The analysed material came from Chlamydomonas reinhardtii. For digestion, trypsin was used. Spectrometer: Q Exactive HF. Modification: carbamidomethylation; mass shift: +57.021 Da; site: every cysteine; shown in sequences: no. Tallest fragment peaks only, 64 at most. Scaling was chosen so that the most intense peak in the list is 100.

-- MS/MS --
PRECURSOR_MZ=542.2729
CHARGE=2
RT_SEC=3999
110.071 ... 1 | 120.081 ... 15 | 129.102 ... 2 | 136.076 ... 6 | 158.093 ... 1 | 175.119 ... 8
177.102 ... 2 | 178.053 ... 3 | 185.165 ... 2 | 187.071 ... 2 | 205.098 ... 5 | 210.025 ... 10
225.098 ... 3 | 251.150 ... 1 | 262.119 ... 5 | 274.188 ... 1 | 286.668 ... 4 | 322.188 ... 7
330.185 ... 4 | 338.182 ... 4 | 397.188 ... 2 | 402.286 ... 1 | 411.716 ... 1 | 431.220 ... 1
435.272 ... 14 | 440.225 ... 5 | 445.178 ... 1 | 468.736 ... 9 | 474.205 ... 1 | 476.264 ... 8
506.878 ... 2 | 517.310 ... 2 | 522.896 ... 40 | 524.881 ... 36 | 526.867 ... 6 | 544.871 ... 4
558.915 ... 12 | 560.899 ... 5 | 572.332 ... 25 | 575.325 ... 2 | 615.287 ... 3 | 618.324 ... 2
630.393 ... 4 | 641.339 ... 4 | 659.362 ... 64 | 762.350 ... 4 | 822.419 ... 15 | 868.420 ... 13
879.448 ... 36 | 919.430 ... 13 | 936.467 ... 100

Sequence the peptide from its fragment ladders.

The precursor, m/z 542.2729 with charge state 2+, has neutral mass 1082.531 Da.

We read the y series from the C-terminus, starting from water plus a proton (19.018):
y1 175.119: +156.101 = R
y2 322.188: +147.069 = F
y3 435.272: +113.084 = L/I
y4 572.332: +137.060 = H
y5 659.362: +87.030 = S
y6 822.419: +163.057 = Y
y7 879.448: +57.029 = G
y8 936.467: +57.019 = G
End of the y ladder to MH+: 147.07 = F

b-ion ladder, read starting at the N-terminus, from a single proton (1.007):
b2 205.098: +204.091 = a gap (could be F + G, in either order)
b3 262.119: +57.021 = G
b 762.350: +500.231 = a gap of unknown composition
(MH+ - H2O) less the final b ion: 303.18 = a gap (could be F + R, in either order)

This spectrum was matched to FGGYSHLFR, which has a computed mass of 1082.530 Da. The mass differences alone cannot distinguish L from I.

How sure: very high, 99%
Fragment matches: 936.467: y8, 659.362: y5, 879.448: y7, 572.332: y4, 120.081: imm. F, 822.419: y6, 435.272: y3, 468.736: y8 2+, 175.119: y1, 322.188: y2, 136.076: imm. Y, 262.119: b3, 440.225: y7 2+, 205.098: b2, 286.668: y4 2+, 330.185: y5 2+, 762.350: b7, 338.182: internal SHL, 225.098: internal SH, 177.102: a2, 251.150: internal HL, 110.071: imm. H, 158.093: y1-NH3, 431.220: y7-H2O 2+, 411.716: y6 2+